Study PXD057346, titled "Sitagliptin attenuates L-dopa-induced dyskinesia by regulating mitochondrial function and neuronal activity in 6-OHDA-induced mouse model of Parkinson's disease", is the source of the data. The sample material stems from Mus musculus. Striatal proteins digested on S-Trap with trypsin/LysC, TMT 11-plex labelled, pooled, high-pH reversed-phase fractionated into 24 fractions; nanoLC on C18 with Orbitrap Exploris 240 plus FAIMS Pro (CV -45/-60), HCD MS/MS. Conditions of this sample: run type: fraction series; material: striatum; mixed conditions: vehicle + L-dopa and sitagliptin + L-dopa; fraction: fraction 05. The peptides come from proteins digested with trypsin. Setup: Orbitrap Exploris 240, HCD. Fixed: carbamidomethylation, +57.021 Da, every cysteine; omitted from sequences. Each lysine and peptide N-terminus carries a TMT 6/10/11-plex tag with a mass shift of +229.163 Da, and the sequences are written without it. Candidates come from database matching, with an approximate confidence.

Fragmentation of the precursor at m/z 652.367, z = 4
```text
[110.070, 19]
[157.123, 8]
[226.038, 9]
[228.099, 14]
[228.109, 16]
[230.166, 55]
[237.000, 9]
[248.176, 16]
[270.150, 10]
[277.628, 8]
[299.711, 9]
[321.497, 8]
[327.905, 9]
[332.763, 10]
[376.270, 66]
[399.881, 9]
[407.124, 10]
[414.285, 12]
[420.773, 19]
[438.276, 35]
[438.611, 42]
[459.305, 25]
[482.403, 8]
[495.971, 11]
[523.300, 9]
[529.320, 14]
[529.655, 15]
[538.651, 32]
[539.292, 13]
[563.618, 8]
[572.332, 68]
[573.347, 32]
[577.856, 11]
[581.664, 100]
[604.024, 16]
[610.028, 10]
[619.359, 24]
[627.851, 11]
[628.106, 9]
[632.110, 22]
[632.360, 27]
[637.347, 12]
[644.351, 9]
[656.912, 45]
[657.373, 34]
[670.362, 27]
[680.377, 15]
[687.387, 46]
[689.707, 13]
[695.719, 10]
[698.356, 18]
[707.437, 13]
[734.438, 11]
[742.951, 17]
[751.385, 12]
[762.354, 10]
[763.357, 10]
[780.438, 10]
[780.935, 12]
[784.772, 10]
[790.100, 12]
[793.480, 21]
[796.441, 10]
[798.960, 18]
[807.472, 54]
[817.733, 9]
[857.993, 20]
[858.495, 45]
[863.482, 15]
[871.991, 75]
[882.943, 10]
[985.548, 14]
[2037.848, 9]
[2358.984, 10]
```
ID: IVRIEKDTAEEINNM(ox)K - 0.99
Modifications: oxidation on M15
Formula: C104[13C]12H199N26[15N]3O35S
Organism: Mus musculus
Precursor neutral mass: 2605.439 Da
Residues the ladder does not order: I1-R3, I4-E5, K6-D7
Fragment ions: intact tag (230.166) | b3++ (299.711) | y1 (376.270) | b5++ (420.773) | b7+++ (438.276) | b7+++ 13C (438.611) | y2-CH4SO (459.305) | y2 (523.300) | b10+++ (538.651) | y3-CH4SO (573.347) | b11+++ (581.664) | b12+++ (619.359) | y3 (637.347) | b7++ (656.912) | b13+++ (657.373) | y4-CH4SO (687.387) | b8++ (707.437) | b9-NH3++ (734.438) | b9++ (742.951) | y4 (751.385) | b10-NH3++ (798.960) | b10++ (807.472) | b11-NH3++ (863.482) | b11++ (871.991) | b13++ (985.548)